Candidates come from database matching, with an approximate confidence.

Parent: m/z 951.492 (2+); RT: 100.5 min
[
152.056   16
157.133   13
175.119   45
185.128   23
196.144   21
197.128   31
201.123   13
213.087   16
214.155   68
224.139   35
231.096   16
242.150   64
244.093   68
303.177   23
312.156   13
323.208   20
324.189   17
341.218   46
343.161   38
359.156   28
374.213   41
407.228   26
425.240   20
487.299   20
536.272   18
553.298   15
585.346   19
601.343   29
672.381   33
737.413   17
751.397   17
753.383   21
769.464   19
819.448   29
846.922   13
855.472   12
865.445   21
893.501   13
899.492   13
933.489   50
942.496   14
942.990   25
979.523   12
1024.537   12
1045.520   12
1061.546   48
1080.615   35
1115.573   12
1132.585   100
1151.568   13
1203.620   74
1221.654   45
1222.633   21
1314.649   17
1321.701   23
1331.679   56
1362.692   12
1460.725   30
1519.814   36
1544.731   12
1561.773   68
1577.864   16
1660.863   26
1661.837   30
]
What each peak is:
* 175.12 = y1 +R
* 303.18 = y2 +Q
* 374.21 = y3 +A
* 487.30 = y4 +L
* 601.34 = y5 +N
* 672.38 = y6 +A
* 819.45 = y7 +F
* 933.49 = y8 +N
* 1061.55 = y9 +Q
* 1132.59 = y10 +A
* 1203.62 = y11 +A
* 1331.68 = y12 +Q
* 1460.73 = y13 +E
* 1561.77 = y14 +T
* 242.15 = b2 +QL
* 341.22 = b3 +V
* 1314.65 = y12-NH3
* 1544.73 = y14-NH3
* 224.14 = b2-H2O
* 323.21 = b3-H2O
* 324.19 = b3-NH3
* 425.24 = b4-NH3
* 553.30 = b5-H2O
* 753.38 = b7-NH3
* 214.16 = a2
* 942.50 = parent-H2O 2+
* 942.99 = parent-NH3 2+
* 157.13 = internal LA-CO
* 185.13 = internal LA
* 201.12 = internal VT
* 213.09 = internal TE-H2O
* 231.10 = internal TE
* 359.16 = internal TEQ
Peptide: QLVTEQAAQNFANLAQR, 0.99
Mods: none
Formula: C81H132N26O27
Calculated monoisotopic mass: 1900.9755 Da
Intensity explained: 62%
Cleavages seen: 15 of 16
Protein: site-specific DNA-methyltransferase (adenine-specific) (SPO1926, Q5LS45)
Protein positions: 157-173
Taxon: Ruegeria pomeroyi
Measured neutral mass: 1900.969 Da
Order taken from the database: Q1-L2

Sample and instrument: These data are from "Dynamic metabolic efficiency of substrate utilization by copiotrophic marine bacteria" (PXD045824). Species in the dataset: Alteromonas macleodii and Ruegeria pomeroyi DSS-3. Experimental condition: strain: DSS-3; material: cells; medium: glucose + acetate. The digesting enzyme was trypsin. Run on Orbitrap Fusion.